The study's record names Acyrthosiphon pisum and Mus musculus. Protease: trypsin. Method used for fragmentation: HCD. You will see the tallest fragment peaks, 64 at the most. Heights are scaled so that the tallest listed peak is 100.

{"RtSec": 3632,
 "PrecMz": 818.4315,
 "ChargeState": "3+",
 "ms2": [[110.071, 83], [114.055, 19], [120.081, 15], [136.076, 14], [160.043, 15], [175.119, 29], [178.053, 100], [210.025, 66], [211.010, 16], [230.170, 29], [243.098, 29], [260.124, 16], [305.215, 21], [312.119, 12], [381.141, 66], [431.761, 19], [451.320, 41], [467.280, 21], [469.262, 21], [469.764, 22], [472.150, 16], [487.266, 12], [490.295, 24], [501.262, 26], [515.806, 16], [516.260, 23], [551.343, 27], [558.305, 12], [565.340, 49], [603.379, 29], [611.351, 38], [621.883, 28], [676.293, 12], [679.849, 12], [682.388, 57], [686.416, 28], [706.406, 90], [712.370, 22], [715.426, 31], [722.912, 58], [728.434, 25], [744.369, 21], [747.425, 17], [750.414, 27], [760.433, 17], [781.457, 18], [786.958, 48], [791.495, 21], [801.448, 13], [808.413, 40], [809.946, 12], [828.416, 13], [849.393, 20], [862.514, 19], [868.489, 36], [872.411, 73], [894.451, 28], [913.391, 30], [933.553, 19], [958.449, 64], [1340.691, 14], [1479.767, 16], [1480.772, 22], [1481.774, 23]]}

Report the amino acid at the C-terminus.
Residue: lysine (K).

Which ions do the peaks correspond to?
451.320 (y1), 611.351 (y2), 682.388 (y3), 781.457 (y4), 868.489 (y5), 490.295 (b2), 603.379 (b3), 750.414 (b4), 501.262 (b6²⁺), 686.416 (b4-CH4SO), 110.071 (immonium H), 305.215 (cleaved tag)

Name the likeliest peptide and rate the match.
[TMTpro]-ANLM[Oxidation]HNLGGEEVSVAC[Carbamidomethyl]K[TMTpro] (prob. 0.99)

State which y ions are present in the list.
y1, y2, y3, y4 and y5.

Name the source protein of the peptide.
Alpha-2-HS-glycoprotein (Ahsg, P29699, Mus musculus), residues 232 to 248.

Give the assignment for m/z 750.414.
Identity of m/z 750.414: b4 - the first 4 residues (ANLM), charge 1+.

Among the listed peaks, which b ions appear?
b2, b3, b4 and b6.